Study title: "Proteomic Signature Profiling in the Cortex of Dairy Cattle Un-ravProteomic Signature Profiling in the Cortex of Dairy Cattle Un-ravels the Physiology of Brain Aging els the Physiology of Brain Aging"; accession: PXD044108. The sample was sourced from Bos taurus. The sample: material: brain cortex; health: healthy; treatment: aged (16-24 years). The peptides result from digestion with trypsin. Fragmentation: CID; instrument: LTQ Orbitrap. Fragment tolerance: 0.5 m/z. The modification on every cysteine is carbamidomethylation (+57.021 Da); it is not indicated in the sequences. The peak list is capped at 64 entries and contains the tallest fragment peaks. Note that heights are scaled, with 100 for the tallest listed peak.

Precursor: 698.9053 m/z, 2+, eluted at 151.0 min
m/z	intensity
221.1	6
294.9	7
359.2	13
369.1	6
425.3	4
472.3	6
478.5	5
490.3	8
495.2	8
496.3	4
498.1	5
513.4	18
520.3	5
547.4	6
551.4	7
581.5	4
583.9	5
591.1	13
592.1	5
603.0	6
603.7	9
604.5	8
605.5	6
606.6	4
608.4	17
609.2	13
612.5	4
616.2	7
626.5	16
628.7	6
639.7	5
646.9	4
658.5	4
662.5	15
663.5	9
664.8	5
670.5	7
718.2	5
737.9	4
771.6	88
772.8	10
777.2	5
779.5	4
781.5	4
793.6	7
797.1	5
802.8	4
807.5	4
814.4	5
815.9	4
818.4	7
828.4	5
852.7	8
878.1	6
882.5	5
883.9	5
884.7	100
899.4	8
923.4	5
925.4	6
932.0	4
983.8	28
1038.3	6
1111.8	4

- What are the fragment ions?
  359.2 -> y3 | 490.3 -> y4 | 603.7 -> y5 | 771.6 -> y7 | 884.7 -> y8 | 983.8 -> y9 | 1111.8 -> y10 | 513.4 -> b5 | 626.5 -> b6 | 472.3 -> y4-H2O | 608.4 -> b6-H2O

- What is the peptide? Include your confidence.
  TLAQVLAPLMSPR
ID confidence: 0.98